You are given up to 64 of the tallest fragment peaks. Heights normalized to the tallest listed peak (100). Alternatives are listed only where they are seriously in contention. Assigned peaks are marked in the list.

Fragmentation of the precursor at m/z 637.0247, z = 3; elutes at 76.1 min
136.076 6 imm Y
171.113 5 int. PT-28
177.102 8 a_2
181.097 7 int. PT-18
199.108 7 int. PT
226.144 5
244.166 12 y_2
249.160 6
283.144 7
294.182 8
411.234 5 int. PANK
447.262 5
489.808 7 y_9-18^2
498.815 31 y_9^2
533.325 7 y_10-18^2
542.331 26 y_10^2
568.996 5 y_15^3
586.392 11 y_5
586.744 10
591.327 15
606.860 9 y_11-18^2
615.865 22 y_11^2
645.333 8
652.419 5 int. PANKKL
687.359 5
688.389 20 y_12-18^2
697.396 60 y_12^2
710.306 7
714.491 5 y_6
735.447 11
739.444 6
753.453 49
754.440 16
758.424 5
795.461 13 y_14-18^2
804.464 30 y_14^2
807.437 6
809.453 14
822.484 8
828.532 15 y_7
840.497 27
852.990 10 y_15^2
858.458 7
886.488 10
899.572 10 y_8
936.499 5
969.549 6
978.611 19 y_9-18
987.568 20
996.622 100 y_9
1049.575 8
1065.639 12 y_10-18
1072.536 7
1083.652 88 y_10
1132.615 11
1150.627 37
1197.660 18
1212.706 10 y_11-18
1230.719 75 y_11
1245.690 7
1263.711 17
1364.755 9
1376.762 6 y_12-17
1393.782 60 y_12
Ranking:
1) GFPTIYFSPANKKLTPK - confident
PTMs: none
Molecular formula: C92H141N21O23
Theoretical neutral mass: 1908.0509 Da
Precursor error: +0.7 ppm
Source protein: Protein disulfide-isomerase A3 (Pdia3, P27773)
Position in protein: 449-465
Organism: Mus musculus

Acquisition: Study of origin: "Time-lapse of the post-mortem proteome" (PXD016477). Sample: Mus musculus. This study follows the proteome of the mouse mandible (dentary) through post-mortem time to see which cellular pathways persist or change after death. Dentaries from adult male mice kept at 21 °C after death were collected at 1, 3, 6, 24, 96, 168 and 720 h post-mortem, with three or four dentaries per time point, and compared by label-free spectral counting. Sample details: strain: CBB6F1; material: mandible (dentary); genotype: wild type; treatment: post-mortem at 21 °C; time: 24 h post-mortem. The proteins had been digested by trypsin. The instrument was Q Exactive.